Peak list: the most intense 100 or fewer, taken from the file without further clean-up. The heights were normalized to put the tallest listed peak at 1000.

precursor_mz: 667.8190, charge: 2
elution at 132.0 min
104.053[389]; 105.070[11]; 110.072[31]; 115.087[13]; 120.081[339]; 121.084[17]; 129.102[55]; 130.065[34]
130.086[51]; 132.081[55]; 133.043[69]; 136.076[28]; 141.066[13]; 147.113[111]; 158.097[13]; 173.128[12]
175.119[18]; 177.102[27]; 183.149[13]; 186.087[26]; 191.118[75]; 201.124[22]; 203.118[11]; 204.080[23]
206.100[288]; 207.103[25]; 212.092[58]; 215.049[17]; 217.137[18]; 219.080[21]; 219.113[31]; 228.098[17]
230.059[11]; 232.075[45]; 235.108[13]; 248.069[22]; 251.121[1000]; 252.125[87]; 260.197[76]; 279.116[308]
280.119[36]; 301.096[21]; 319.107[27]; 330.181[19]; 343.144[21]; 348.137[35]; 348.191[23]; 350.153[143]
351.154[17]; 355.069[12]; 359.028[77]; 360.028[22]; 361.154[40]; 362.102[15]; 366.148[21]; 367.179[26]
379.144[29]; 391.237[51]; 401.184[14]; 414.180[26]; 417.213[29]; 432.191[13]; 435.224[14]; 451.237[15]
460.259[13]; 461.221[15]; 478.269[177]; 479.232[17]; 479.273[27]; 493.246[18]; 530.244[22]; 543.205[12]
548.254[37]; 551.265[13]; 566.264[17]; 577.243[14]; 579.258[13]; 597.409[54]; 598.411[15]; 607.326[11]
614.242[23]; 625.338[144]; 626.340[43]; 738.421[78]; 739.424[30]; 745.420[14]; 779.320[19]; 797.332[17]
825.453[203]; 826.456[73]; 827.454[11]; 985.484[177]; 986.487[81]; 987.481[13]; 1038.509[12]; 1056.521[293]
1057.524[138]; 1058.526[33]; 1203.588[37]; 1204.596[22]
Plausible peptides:
* MFAC(cam)SLFSMIK | confident
Explained intensity: 80%
Bonds covered: 10 of 10
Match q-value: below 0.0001
Source protein: Annexin (anxa5b, A0A8C4I3K7)
Position in protein: 289-299
Assignments:
104.053 M immonium
120.081 F immonium
121.084 F immonium iso1
129.102 y1-H2O
130.086 y1-NH3
133.043 C(cam) immonium
147.113 y1
173.128 int(SL-CO)
191.118 int(FA-CO)
201.124 int(SL)
204.080 int(AC(cam)-CO)
219.080 int(SM)
219.113 int(FA)
230.059 int(C(cam)S-H2O)
232.075 int(AC(cam))
235.108 int(FS)
248.069 int(C(cam)S)
251.121 a2
252.125 a2 iso1
260.197 y2
279.116 b2
280.119 b2 iso1
301.096 int(AC(cam)S-H2O)
319.107 int(AC(cam)S)
330.181 int(SLF-H2O)
343.144 int(C(cam)SL-H2O)
348.137 int(FSM-H2O)
348.191 int(SLF)
350.153 b3
351.154 b3 iso1
361.154 int(C(cam)SL)
366.148 int(FSM)
379.144 int(FAC(cam))
391.237 y3
432.191 int(AC(cam)SL)
435.224 int(SLFS)
460.259 y4-H2O
478.269 y4
479.232 int(LFSM)
479.273 y4 iso1
493.246 y8++
607.326 y5-H2O
625.338 y5
626.340 y5 iso1
738.421 y6
739.424 y6 iso1
825.453 y7
826.456 y7 iso1
827.454 y7 iso2
985.484 y8
986.487 y8 iso1
1038.509 y9-H2O
1056.521 y9
1057.524 y9 iso1
1058.526 y9 iso2
1203.588 y10
1204.596 y10 iso1

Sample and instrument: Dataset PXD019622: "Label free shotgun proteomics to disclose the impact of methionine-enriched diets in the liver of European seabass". Species of origin: Dicentrarchus labrax. Conditions of this sample: material: liver; time: 85 days of feeding. Proteolysis was carried out with trypsin. Tandem mass spectra were obtained on Q Exactive.